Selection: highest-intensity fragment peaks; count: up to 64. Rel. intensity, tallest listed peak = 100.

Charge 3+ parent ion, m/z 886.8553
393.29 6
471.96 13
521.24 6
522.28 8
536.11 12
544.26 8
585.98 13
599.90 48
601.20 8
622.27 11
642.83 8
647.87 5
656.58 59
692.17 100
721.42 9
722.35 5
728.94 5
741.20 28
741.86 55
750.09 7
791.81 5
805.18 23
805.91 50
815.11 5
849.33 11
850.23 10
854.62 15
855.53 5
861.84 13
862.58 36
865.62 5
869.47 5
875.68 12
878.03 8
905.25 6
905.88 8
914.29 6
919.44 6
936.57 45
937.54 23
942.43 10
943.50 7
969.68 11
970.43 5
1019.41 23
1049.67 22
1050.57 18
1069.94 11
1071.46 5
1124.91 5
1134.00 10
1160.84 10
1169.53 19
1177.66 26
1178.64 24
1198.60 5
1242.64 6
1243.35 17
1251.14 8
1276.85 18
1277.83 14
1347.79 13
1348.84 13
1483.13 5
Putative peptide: [TMT6plex]-K[TMT6plex]NLQQQLAVQLSQVTQAFR [99%]
Elemental formula: C112[13C]8H202N32[15N]2O33; Error: +2.2 ppm; Matched intensity: 66%; Backbone bonds with an ion: 14 of 18; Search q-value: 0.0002; Protein match: Syntaxin 16 (PAPYR_8240, A0ABQ8UCJ2); Position in protein: 429-447; Protein's organism: Paratrimastix pyriformis; Order taken from the database: K1-Q4, F18-R19
Peak labels: {"y3": 393.29, "y4": 521.24, "y5": 622.27, "y6": 721.42, "y8": 936.57, "y9": 1049.67, "y10": 1177.66, "y11": 1276.85, "y12": 1347.79, "b4++": 471.96, "b5++": 536.11, "b6++": 599.90, "b7++": 656.58, "b8++": 692.17, "b9++": 741.86, "b10++": 805.91, "b12++": 905.88, "b13++": 969.68, "b14++": 1019.41, "b15++": 1069.94, "b16++": 1134.00, "b17++": 1169.53, "y8-NH3": 919.44, "y16-H2O++": 914.29, "b16-H2O++": 1124.91, "y6 13C": 722.35, "y8 13C": 937.54, "y9 13C": 1050.57, "y11 13C": 1277.83, "y12 13C": 1348.84}

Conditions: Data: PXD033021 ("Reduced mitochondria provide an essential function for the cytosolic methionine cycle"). Sample species: Paratrimastix pyriformis. Sample conditions: material: cells; tmt channels: differential centrifugation subcellular fractions (LOPIT). Protease: trypsin. Spectra from Orbitrap Fusion, fragmentation method CID. MS2 resolution: low (0.5 m/z tolerance).